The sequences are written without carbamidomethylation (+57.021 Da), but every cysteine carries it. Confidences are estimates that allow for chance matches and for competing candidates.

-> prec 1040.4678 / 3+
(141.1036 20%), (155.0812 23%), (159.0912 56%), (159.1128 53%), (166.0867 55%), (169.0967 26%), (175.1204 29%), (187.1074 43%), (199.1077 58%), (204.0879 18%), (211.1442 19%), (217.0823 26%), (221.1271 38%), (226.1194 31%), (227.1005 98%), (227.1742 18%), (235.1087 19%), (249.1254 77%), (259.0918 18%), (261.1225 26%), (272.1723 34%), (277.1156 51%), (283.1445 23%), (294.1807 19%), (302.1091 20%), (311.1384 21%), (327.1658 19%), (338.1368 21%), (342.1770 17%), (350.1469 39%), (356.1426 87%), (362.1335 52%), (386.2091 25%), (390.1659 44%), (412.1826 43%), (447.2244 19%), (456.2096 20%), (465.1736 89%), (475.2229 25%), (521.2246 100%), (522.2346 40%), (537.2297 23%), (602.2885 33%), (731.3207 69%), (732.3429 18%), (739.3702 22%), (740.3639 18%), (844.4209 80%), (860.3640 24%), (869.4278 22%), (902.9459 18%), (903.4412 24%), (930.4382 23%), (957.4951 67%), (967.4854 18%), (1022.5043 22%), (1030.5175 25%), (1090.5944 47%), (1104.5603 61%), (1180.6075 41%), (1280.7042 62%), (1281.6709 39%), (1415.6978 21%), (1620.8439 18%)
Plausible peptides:
#1 SVTDEDGPETHFDELEDVFLLETDNPR	0.90
Modifications: none
Elemental formula: C134H199N33O53
Calculated monoisotopic mass: 3118.3891 Da
Precursor error: -2.4 ppm
Matched intensity: 24%
Bonds covered: 10 of 26
Protein's organism: Homo sapiens
Neutral mass: 3118.382 Da
Residues whose order the peaks leave open: S1-V2, T3-F12, D13-V18, T23-D24
Marked peaks:
(141.1036 20%) (?), (155.0812 23%) (?), (159.0912 56%) (?), (159.1128 53%) (a2), (166.0867 55%) (?), (169.0967 26%) (b2-H2O), (175.1204 29%) (y1), (187.1074 43%) (b2), (199.1077 58%) (?), (204.0879 18%) (?), (211.1442 19%) (?), (217.0823 26%) (?), (221.1271 38%) (?), (226.1194 31%) (?), (227.1005 98%) (?), (227.1742 18%) (?), (235.1087 19%) (?), (249.1254 77%) (?), (259.0918 18%) (?), (261.1225 26%) (?), (272.1723 34%) (y2), (277.1156 51%) (?), (283.1445 23%) (?), (294.1807 19%) (?), (302.1091 20%) (?), (311.1384 21%) (?), (327.1658 19%) (?), (338.1368 21%) (?), (342.1770 17%) (?), (350.1469 39%) (?), (356.1426 87%) (?), (362.1335 52%) (?), (386.2091 25%) (y3), (390.1659 44%) (?), (412.1826 43%) (?), (447.2244 19%) (?), (456.2096 20%) (?), (465.1736 89%) (?), (475.2229 25%) (?), (521.2246 100%) (?), (522.2346 40%) (?), (537.2297 23%) (?), (602.2885 33%) (y5), (731.3207 69%) (y6), (732.3429 18%) (?), (739.3702 22%) (?), (740.3639 18%) (?), (844.4209 80%) (y7), (860.3640 24%) (?), (869.4278 22%) (?), (902.9459 18%) (y15 2+), (903.4412 24%) (y15 2+ isotope), (930.4382 23%) (?), (957.4951 67%) (y8), (967.4854 18%) (?), (1022.5043 22%) (?), (1030.5175 25%) (?), (1090.5944 47%) (?), (1104.5603 61%) (y9), (1180.6075 41%) (?), (1280.7042 62%) (?), (1281.6709 39%) (?), (1415.6978 21%) (?), (1620.8439 18%) (?)

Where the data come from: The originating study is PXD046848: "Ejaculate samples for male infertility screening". The biological source of the sample is Homo sapiens. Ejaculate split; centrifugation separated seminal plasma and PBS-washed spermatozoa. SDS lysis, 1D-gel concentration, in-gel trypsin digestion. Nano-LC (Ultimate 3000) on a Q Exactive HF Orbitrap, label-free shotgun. Digestion: trypsin. Source instrument: Q Exactive HF.